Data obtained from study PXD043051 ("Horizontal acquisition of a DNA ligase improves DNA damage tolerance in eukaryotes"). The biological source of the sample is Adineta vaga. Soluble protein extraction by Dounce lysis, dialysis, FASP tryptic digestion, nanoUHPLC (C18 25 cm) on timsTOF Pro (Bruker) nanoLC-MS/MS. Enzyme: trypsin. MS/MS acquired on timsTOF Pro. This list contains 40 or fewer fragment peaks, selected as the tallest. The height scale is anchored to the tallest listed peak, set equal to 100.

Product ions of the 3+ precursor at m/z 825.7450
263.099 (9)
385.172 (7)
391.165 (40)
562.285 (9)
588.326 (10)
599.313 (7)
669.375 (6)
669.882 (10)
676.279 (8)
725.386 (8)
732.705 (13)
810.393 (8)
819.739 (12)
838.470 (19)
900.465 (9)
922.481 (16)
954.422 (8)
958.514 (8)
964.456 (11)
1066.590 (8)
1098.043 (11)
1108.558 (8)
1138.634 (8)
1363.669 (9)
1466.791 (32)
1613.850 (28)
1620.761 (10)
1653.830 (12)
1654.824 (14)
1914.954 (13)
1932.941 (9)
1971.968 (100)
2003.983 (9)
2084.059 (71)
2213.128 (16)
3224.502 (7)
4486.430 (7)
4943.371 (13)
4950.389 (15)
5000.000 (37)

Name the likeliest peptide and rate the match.
FDQLGDWFESLADILHWNLR
Reliability: secure, 99%

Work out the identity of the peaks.
1971.97: y16
391.17: b3
1466.79: y12
1613.85: y13
838.47: y6
2213.13: y18
1914.95: y15
819.74: precursor-H2O^3+
1098.04: y18-H2O^2+
588.33: y4
669.88: y11^2+ M+1
263.10: b2
900.47: y14^2+
725.39: y5
1066.59: y8
669.38: y11^2+

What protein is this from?
NAD(+) kinase (XAT740_LOCUS47081, A0A816AHT6, Adineta ricciae), residues 462 to 481 (shared; other genes: 11).

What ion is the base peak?
m/z 1971.968 is assigned as y16, that is, the last 16 residues (GDWFESLADILHWNLR), charge 1+.

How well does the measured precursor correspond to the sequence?
Error +4.6 ppm vs. calculated m/z 825.7412.